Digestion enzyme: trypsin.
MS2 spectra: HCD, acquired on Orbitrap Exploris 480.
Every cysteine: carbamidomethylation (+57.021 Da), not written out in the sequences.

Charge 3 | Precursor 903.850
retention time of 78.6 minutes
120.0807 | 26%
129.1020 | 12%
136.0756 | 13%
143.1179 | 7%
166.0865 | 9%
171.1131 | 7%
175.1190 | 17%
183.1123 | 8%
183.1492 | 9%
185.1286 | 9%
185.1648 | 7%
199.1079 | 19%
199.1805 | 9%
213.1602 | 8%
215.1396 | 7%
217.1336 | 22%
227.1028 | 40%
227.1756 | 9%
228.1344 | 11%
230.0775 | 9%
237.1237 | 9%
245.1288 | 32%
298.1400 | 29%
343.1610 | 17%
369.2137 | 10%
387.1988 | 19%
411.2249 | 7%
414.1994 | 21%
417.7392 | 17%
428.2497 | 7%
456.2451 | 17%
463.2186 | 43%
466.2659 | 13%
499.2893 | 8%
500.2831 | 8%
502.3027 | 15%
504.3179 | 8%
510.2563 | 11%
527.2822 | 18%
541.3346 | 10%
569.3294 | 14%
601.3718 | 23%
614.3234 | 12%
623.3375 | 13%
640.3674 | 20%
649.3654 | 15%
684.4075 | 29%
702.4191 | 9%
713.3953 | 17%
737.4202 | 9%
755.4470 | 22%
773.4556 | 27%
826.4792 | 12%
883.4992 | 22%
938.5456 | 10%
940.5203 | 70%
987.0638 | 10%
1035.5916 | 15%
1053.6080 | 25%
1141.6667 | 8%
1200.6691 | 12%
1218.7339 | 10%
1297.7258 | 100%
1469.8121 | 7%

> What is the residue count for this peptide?
A total of 26 residues.

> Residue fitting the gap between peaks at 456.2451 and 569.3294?
gap=113.0843; residue=leucine or isoleucine (L/I); residue mass=113.0841

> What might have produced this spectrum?
ILDNIAPPPPLVTAPFIGGIVNLPDR - confident, 99%

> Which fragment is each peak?
imm(F) (120.0807), int. IG-CO (143.1179), int. IG (171.1131), y1 (175.1190), int. IA (185.1286), int. LV-CO (185.1648), a2 (199.1805), int. LV (213.1602), int. PF-CO (217.1336), b2 (227.1756), int. NI (228.1344), int. DN (230.0775), int. PF (245.1288), int. LDN (343.1610), int. VTAP (369.2137), y3 (387.1988), int. DNIA (414.1994), a4 (428.2497), b4 (456.2451), y4 (500.2831), int. PPPPL (502.3027), int. PPPLV (504.3179), a5 (541.3346), b5 (569.3294), int. PPPPLV (601.3718), y5 (614.3234), b6-NH3 (623.3375), b6 (640.3674), y12^2 (649.3654), y6 (713.3953), b7 (737.4202), y7 (826.4792), y8 (883.4992), y18^2 (938.5456), y9 (940.5203), y19^2 (987.0638), y20^2 (1035.5916), y10 (1053.6080), b11 (1141.6667), y11 (1200.6691), y12 (1297.7258), y14 (1469.8121)

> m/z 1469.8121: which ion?
The identity of the m/z 1469.8121 peak is y14: the last 14 residues (TAPFIGGIVNLPDR), charge 1+.

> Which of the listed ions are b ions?
b2, b4, b5, b6, b7 and b11.

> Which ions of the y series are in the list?
y1, y3, y4, y5, y6, y7, y8, y9, y10, y11, y12, y14, y18, y19 and y20.

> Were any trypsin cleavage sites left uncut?
No.